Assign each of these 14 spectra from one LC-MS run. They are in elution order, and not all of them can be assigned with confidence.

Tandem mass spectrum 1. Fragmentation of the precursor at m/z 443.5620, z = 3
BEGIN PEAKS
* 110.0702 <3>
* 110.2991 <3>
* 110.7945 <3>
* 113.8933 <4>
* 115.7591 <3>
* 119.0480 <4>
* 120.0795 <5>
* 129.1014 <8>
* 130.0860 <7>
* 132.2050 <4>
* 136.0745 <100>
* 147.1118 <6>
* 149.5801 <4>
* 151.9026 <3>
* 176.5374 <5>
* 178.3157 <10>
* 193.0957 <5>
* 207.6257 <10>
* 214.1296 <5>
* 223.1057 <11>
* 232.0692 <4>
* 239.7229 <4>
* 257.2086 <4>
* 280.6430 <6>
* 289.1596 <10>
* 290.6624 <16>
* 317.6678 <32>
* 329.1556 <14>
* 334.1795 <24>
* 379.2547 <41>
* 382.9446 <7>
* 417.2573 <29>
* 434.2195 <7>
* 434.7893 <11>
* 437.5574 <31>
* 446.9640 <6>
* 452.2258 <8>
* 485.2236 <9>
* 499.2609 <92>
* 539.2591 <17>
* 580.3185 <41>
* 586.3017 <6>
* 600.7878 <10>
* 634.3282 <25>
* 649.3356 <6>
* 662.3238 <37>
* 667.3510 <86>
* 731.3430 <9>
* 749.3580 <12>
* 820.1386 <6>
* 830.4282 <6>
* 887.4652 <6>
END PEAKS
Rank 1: GRDIGYSYNRK (confidence 95%)
Mods: none
Monoisotopic mass: 1327.6633 Da
Share of listed intensity explained: 66%
Bonds covered: 7 of 10
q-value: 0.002
Peaks accounted for: 129.10 is y1-H2O+, 130.09 is y1-NH3+, 136.07 is immonium Y, 147.11 is y1+, 214.13 is b2+, 290.66 is y4++, 329.16 is b3+, 334.18 is y5++, 417.26 is y3+, 437.56 is p-H2O+++, 499.26 is b5+, 580.32 is y4+, 634.33 is a6+, 649.34 is y5-H2O+, 662.32 is b6+, 667.35 is y5+, 731.34 is b7-H2O+, 749.36 is b7+

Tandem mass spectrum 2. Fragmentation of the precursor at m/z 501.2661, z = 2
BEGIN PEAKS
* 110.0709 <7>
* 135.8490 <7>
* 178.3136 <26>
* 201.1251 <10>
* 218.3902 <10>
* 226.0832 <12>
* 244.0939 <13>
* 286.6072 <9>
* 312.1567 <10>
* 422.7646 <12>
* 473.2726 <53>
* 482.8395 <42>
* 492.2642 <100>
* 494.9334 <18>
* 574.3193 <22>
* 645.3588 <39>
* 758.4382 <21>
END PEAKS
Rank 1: QDIATPQTK (confidence 95%)
Mods: none
Monoisotopic mass: 1000.5189 Da
Share of listed intensity explained: 63%
Bonds covered: 4 of 8
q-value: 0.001
Peaks accounted for: 226.08 is b2-H2O+, 244.09 is b2+, 473.27 is y4+, 492.26 is p-H2O++, 574.32 is y5+, 645.36 is y6+, 758.44 is y7+

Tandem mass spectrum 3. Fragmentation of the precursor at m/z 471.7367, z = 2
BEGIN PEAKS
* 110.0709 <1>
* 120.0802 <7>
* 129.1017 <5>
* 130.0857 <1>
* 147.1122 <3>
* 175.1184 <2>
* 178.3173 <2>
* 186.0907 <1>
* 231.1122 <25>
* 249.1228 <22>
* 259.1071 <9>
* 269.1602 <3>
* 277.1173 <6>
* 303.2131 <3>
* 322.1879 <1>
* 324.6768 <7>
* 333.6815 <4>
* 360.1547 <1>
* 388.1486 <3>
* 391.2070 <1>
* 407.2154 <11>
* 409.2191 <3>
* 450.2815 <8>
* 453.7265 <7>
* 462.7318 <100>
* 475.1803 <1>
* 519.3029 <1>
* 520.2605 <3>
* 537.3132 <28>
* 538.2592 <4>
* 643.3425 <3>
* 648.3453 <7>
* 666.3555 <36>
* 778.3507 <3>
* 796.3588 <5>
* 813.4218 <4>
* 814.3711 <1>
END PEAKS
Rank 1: EFESFRK (confidence 95%)
Mods: none
Monoisotopic mass: 941.4607 Da
Share of listed intensity explained: 83%
Bonds covered: 6 of 6
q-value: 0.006
Peaks accounted for: 120.08 is immonium F, 129.10 is y1-H2O+, 130.09 is y1-NH3+, 147.11 is y1+, 249.12 is a2+, 259.11 is b2-H2O+, 269.16 is y4++, 277.12 is b2+, 303.21 is y2+, 324.68 is y5-H2O++, 333.68 is y5++, 388.15 is b3-H2O+, 391.21 is internal SFR, 407.22 is y6++, 450.28 is y3+, 462.73 is p-H2O++, 475.18 is b4-H2O+, 519.30 is y4-H2O+, 537.31 is y4+, 648.35 is y5-H2O+, 666.36 is y5+, 778.35 is b6-H2O+, 796.36 is b6+, 813.42 is y6+

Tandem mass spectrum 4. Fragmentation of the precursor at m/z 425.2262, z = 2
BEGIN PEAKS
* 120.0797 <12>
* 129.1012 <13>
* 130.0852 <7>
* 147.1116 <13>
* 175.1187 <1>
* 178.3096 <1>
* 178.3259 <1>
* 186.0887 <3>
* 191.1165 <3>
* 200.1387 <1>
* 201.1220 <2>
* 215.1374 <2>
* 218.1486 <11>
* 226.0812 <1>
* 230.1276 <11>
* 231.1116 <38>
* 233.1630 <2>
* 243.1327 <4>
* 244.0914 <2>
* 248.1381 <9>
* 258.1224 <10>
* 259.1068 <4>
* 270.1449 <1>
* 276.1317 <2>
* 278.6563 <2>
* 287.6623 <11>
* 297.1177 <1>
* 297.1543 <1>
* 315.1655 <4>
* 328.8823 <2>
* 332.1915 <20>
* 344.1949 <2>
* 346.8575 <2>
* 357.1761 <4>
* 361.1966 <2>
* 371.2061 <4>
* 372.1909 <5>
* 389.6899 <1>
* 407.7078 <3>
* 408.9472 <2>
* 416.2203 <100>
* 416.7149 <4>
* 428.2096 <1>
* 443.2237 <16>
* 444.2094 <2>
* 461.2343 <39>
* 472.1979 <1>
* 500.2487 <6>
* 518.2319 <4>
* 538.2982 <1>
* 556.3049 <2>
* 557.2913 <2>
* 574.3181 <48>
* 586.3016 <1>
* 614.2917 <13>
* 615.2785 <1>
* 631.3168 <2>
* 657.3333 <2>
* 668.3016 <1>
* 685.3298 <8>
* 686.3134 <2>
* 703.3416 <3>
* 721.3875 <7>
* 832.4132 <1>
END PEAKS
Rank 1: QFLENAK (confidence 98%)
Mods: none
Monoisotopic mass: 848.4392 Da
Share of listed intensity explained: 82%
Bonds covered: 6 of 6
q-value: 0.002
Peaks accounted for: 120.08 is immonium F, 129.10 is y1-H2O+, 130.09 is y1-NH3+, 147.11 is y1+, 186.09 is internal NA, 200.14 is y2-H2O+, 201.12 is y2-NH3+, 215.14 is internal LE-CO, 218.15 is y2+, 226.08 is internal EN-H2O, 243.13 is internal LE, 244.09 is internal EN, 248.14 is a2+, 258.12 is b2-H2O+, 259.11 is b2-NH3+, 276.13 is b2+, 278.66 is y5-H2O++, 287.66 is y5++, 315.17 is y3-NH3+, 332.19 is y3+, 357.18 is internal LEN, 361.20 is y6++, 371.21 is b3-H2O+, 372.19 is b3-NH3+, 416.22 is p-H2O++, 416.71 is p-NH3++, 428.21 is internal LENA, 443.22 is y4-H2O+, 444.21 is y4-NH3+, 461.23 is y4+, 500.25 is b4-H2O+, 556.30 is y5-H2O+, 557.29 is y5-NH3+, 574.32 is y5+, 614.29 is b5-H2O+, 615.28 is b5-NH3+, 685.33 is b6-H2O+, 686.31 is b6-NH3+, 703.34 is b6+, 721.39 is y6+

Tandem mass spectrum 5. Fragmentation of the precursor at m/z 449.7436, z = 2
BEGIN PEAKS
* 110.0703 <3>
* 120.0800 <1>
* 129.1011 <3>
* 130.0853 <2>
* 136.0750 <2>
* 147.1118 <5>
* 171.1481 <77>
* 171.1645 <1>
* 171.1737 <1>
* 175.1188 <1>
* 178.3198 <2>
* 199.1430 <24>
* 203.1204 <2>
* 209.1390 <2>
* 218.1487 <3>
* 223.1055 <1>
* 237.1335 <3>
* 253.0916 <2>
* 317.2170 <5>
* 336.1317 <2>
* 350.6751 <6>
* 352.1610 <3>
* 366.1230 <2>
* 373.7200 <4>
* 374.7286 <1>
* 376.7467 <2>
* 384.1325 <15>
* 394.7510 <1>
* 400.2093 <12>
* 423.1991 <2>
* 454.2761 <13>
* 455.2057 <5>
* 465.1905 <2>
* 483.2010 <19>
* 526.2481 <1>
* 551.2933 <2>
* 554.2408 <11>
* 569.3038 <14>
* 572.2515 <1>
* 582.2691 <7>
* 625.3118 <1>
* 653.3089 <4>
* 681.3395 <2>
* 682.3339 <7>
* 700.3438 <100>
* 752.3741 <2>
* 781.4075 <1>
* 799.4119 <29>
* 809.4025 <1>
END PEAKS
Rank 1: EMIAHAVK (confidence 50%)
Peaks accounted for: 110.07 is immonium H, 129.10 is y1-H2O+, 130.09 is y1-NH3+, 147.11 is y1+, 317.22 is y3+, 454.28 is y4+, 582.27 is b5+, 625.31 is a6+, 653.31 is b6+, 752.37 is b7+

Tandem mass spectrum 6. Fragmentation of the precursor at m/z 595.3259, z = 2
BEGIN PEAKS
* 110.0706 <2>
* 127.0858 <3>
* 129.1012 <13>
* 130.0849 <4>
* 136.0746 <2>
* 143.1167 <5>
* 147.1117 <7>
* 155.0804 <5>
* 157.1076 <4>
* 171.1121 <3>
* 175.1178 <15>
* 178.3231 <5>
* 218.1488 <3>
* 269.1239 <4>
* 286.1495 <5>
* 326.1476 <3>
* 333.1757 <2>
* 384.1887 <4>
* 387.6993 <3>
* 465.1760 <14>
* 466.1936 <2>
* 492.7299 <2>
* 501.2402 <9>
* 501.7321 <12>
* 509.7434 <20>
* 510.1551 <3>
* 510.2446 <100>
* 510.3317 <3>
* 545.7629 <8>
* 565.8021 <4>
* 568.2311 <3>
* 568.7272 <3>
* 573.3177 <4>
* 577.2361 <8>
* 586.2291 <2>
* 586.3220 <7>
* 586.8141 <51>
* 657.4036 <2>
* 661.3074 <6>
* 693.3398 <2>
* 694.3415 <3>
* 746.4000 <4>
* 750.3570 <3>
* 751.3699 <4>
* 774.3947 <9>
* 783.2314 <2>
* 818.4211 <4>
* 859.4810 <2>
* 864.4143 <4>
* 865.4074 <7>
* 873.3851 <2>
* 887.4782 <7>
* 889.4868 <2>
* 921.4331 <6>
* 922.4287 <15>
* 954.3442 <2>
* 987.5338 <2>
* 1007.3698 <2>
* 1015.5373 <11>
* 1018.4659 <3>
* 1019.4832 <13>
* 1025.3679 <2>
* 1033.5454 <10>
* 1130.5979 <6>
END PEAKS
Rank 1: RGSMTQLLQR (confidence 90%)
Mods: none
Monoisotopic mass: 1188.6397 Da
Share of listed intensity explained: 29%
Bonds covered: 7 of 9
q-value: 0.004
Peaks accounted for: 157.11 is y1-H2O+, 175.12 is y1+, 286.15 is y2-NH3+, 387.70 is b7++, 586.32 is p-H2O++, 586.81 is p-NH3++, 657.40 is y5+, 661.31 is b6+, 746.40 is a7+, 774.39 is b7+, 859.48 is a8+, 887.48 is b8+, 889.49 is y7+, 987.53 is a9+, 1015.54 is b9+, 1033.55 is y9+

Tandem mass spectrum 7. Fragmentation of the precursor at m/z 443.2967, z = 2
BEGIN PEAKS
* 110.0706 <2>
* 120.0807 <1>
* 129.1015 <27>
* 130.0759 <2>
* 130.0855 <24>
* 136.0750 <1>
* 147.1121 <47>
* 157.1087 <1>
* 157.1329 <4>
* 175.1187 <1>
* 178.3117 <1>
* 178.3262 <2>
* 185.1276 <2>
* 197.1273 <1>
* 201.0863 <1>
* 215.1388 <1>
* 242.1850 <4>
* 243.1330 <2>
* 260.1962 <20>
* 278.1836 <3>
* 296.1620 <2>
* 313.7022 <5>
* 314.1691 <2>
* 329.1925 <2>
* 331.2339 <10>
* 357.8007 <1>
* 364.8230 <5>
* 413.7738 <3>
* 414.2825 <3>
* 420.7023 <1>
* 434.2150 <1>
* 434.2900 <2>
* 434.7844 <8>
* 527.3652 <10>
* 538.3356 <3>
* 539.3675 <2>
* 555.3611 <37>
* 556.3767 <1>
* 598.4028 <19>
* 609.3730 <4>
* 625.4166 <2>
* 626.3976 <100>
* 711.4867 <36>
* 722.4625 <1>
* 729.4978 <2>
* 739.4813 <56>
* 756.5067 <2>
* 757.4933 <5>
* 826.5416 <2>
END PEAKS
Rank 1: RATLIALK (confidence 75%)
Peaks accounted for: 129.10 is y1-H2O+, 130.09 is y1-NH3+, 147.11 is y1+, 157.13 is internal IA-CO, 185.13 is internal IA, 197.13 is internal TL-H2O, 215.14 is internal TL, 242.19 is y2-H2O+, 260.20 is y2+, 278.18 is b5++, 313.70 is b6++, 329.19 is b3+, 331.23 is y3+, 434.29 is p-H2O++, 434.78 is p-NH3++, 527.37 is a5+, 538.34 is b5-NH3+, 555.36 is b5+, 598.40 is a6+, 609.37 is b6-NH3+, 626.40 is b6+, 711.49 is a7+, 739.48 is b7+

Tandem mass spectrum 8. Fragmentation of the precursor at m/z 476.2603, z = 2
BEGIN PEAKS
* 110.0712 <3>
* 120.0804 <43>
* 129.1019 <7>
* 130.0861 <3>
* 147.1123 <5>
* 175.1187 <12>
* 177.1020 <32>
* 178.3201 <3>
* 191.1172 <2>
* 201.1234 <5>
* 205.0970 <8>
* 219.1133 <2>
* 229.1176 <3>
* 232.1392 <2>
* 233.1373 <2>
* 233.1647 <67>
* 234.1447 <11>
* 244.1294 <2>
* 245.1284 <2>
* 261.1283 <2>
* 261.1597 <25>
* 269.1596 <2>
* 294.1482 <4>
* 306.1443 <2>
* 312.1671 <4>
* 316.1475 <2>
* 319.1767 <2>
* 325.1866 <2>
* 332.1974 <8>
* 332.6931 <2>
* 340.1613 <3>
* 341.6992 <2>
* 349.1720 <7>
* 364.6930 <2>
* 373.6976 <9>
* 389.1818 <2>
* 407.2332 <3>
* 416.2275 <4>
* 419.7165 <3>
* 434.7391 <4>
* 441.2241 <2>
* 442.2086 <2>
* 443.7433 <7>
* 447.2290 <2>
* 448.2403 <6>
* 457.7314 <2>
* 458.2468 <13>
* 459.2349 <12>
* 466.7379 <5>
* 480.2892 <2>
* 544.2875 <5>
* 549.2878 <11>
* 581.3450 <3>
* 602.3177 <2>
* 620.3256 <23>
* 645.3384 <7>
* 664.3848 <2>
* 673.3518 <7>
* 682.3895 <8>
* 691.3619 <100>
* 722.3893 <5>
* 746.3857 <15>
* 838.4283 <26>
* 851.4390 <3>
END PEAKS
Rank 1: LFAATVDSK (confidence 99%)
Mods: none
Monoisotopic mass: 950.5073 Da
Share of listed intensity explained: 64%
Bonds covered: 8 of 8
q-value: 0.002
Protein: DNA-directed RNA polymerase (FGENESH: predicted gene_13.228, A0A0K3CPA8)
Residues: 1305-1313
Peaks accounted for: 120.08 is immonium F, 129.10 is y1-H2O+, 130.09 is y1-NH3+, 147.11 is y1+, 191.12 is internal FA-CO, 201.12 is internal TV, 219.11 is internal FA, 233.16 is a2+, 234.14 is y2+, 244.13 is internal AAT, 261.16 is b2+, 316.15 is internal TVD, 332.20 is b3+, 349.17 is y3+, 419.72 is y8++, 448.24 is y4+, 549.29 is y5+, 602.32 is y6-H2O+, 620.33 is y6+, 673.35 is y7-H2O+, 691.36 is y7+, 838.43 is y8+

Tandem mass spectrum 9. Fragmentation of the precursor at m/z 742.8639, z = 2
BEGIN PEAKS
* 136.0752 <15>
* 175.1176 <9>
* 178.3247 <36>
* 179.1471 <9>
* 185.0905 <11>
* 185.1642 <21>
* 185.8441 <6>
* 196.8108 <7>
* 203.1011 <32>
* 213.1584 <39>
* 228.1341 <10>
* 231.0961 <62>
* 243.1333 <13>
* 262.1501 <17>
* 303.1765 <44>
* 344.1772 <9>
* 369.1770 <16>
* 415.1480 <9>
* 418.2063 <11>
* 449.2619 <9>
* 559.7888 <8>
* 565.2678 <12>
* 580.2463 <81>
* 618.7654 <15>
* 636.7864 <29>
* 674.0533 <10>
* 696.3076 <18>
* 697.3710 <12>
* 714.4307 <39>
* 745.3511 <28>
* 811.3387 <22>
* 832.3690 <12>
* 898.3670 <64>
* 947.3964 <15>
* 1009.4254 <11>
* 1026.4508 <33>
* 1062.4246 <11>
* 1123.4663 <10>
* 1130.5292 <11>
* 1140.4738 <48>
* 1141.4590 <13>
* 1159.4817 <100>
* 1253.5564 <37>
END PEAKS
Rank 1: LVIPDDSPPSSDSR (confidence 99%)
Mods: none
Monoisotopic mass: 1483.7155 Da
Share of listed intensity explained: 38%
Bonds covered: 8 of 13
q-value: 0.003
Peaks accounted for: 175.12 is y1+, 185.16 is a2+, 213.16 is b2+, 262.15 is y2+, 369.18 is internal SPPS, 580.25 is y11++, 636.79 is y12++, 745.35 is y7+, 832.37 is y8+, 947.40 is y9+, 1062.42 is y10+, 1141.46 is y11-H2O+, 1159.48 is y11+

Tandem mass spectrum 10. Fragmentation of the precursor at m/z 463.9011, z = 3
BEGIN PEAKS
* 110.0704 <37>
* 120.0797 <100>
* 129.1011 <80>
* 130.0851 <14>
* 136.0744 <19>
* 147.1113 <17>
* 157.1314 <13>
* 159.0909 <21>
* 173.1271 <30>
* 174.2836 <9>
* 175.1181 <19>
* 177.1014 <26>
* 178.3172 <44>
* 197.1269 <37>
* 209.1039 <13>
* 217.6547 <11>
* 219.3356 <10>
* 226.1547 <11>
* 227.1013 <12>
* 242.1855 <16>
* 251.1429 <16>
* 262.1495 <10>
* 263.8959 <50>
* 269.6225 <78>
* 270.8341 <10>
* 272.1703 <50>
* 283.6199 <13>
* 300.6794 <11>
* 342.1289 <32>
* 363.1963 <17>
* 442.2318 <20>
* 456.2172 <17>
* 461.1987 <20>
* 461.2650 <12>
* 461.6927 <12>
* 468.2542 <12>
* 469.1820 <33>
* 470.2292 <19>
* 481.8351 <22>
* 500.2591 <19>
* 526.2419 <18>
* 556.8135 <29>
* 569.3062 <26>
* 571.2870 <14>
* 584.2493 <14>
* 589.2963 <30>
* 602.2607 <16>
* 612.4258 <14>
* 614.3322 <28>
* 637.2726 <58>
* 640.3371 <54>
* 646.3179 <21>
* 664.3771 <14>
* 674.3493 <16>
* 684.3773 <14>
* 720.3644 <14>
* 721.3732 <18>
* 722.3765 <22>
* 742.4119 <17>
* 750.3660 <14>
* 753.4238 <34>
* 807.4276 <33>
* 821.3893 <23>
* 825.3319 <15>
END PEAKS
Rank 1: not identified

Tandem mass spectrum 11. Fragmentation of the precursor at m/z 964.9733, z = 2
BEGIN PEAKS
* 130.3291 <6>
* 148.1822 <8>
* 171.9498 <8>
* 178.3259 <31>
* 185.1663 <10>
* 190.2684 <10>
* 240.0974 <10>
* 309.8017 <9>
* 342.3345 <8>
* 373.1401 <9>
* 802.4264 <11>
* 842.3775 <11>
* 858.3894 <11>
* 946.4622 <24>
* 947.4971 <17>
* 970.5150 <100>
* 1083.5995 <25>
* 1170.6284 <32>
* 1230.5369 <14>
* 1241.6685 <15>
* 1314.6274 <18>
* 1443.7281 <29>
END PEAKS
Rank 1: LDEQSDASLPAGLADEVAK (confidence 90%)
Mods: none
Monoisotopic mass: 1927.9375 Da
Share of listed intensity explained: 51%
Bonds covered: 6 of 18
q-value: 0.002
Protein: Sec7 domain-containing protein (AAT19DRAFT_13738, A0A2T0ACF8)
Residues: 596-614
Peaks accounted for: 802.43 is y8+, 970.52 is y10+, 1083.60 is y11+, 1170.63 is y12+, 1241.67 is y13+, 1443.73 is y15+

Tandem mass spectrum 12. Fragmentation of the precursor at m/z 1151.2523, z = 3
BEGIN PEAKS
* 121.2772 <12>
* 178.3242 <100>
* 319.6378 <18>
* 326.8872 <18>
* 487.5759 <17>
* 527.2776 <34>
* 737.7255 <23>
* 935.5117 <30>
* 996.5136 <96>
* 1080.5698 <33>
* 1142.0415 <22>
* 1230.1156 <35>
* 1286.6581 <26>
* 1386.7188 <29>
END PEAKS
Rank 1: YTSVTQSLLNGAGPAPPAQPNPAHLSTSSIYPSK (confidence 60%)
Peaks accounted for: 996.51 is y19++, 1080.57 is y21++, 1230.12 is y25++, 1286.66 is y26++, 1386.72 is y28++

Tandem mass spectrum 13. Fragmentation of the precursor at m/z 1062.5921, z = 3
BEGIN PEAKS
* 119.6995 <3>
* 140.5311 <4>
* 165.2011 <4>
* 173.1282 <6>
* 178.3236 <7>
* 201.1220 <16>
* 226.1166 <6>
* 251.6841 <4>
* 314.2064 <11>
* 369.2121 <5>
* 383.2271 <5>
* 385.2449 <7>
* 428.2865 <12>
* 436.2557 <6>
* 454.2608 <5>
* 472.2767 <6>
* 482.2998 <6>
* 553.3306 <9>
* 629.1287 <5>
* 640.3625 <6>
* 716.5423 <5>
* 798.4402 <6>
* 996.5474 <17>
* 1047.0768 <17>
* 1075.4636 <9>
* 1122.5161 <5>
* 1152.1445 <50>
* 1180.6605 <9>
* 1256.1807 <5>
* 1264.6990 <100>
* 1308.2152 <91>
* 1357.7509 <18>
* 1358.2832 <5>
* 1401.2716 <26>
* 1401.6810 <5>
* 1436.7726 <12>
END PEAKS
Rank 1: no peptide assigned

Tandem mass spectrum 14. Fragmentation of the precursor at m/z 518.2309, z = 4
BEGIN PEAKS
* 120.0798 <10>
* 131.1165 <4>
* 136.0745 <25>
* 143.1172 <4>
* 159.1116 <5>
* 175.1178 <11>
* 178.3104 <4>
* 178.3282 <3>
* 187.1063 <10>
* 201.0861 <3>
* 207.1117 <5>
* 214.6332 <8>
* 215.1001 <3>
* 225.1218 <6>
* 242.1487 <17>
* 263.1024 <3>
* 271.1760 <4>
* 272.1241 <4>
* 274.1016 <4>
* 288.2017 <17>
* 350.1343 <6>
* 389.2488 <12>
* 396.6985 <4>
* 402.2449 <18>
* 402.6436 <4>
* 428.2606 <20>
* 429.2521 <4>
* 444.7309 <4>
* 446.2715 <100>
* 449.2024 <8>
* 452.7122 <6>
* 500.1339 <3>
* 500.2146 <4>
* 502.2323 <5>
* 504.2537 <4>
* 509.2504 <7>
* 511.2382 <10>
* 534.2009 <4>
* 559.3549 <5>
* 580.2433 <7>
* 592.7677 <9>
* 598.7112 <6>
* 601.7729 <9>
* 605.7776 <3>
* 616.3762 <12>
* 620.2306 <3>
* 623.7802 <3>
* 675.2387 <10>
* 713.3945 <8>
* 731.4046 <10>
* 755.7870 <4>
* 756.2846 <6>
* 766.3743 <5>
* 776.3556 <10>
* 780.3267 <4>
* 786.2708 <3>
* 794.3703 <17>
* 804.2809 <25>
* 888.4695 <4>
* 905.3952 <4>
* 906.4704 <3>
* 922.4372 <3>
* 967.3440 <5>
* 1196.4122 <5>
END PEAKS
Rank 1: not identified

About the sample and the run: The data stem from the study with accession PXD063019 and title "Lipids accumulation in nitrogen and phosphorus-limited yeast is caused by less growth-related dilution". The study covers Yarrowia lipolytica and Rhodotorula toruloides. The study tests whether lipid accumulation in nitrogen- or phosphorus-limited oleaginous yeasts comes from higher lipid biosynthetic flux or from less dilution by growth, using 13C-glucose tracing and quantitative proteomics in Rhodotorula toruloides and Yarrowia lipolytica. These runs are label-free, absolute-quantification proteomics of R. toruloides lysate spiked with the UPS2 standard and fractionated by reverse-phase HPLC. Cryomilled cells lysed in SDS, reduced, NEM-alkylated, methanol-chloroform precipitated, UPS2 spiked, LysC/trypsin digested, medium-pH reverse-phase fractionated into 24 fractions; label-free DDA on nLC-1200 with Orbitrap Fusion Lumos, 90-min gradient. Sample conditions: strain: IFO0880; material: cells; method: label-free data-dependent acquisition, Orbitrap Fusion Lumos. The digestion used trypsin. The spectra were recorded with HCD fragmentation.